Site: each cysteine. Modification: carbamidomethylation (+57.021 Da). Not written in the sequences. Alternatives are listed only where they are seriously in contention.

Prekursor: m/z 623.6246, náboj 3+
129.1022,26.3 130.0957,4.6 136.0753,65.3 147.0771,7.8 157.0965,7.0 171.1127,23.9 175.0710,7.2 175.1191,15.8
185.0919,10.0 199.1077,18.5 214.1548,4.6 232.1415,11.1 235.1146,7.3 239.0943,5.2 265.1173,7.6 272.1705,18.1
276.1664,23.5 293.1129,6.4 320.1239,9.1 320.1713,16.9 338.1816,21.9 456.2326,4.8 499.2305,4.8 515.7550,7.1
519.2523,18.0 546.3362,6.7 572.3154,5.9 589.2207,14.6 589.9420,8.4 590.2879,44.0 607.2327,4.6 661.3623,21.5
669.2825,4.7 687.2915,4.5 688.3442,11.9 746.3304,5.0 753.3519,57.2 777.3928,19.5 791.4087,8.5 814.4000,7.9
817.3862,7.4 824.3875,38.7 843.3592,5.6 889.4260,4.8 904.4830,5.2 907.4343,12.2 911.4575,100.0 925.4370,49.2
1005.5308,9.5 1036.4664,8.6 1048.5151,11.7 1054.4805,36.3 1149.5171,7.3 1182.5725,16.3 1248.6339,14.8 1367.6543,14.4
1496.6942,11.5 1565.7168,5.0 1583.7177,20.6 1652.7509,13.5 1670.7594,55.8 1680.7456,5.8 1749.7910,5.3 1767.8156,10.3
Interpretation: TPSSEGGAKETAYANETR
Match probability: 0.99
Modified residues: none
Formula: C76H121N23O32
Monoisotopic mass: 1867.8548 Da
Mass error: -1.5 ppm
Explained intensity: 59%
Cleavages seen: 14 of 17
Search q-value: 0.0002
Measured neutral mass: 1867.852 Da
Ion assignments: 175.1191: y1 | 276.1664: y2 | 519.2523: y4 | 590.2879: y5 | 753.3519: y6 | 824.3875: y7 | 925.4370: y8 | 1054.4805: y9 | 1182.5725: y10 | 1367.6543: y13 | 1496.6942: y14 | 1583.7177: y15 | 1670.7594: y16 | 1767.8156: y17 | 589.9420: y17+++ | 199.1077: b2 | 687.2915: b8 | 907.4343: y8-H2O | 1036.4664: y9-H2O | 1565.7168: y15-H2O | 1652.7509: y16-H2O | 1749.7910: y17-H2O | 669.2825: b8-H2O | 171.1127: a2 | 147.0771: int(SS-CO) | 157.0965: int(PS-CO) | 175.0710: int(SS) | 185.0919: int(PS) | 136.0753: immonium Y

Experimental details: Proteolytic enzyme: trypsin. Spectrometer: Q Exactive.